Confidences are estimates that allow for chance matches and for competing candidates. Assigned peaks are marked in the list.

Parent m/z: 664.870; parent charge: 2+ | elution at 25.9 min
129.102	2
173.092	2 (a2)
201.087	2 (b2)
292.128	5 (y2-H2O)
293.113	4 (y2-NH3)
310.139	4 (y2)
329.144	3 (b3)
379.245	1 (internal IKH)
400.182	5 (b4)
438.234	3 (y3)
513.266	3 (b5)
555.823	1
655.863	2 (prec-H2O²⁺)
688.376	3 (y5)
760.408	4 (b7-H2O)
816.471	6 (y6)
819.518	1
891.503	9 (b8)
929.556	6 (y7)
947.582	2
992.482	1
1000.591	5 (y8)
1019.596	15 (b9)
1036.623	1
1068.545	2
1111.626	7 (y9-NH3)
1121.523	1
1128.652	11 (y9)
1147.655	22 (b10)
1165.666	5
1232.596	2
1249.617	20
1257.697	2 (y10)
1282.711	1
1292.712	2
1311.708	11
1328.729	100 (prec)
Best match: AEQAIKHLKQY
Confidence in the match: tentative, 60%
Alternative assignments: AEQALKHLKQY, speculative, 35%
Neutral mass: 1327.725 Da

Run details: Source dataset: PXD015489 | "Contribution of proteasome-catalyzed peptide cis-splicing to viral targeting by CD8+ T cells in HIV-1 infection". organism=Homo sapiens. Peptides analyzed as is, no protease digest. The experiment used Orbitrap Fusion Lumos as its mass spectrometer.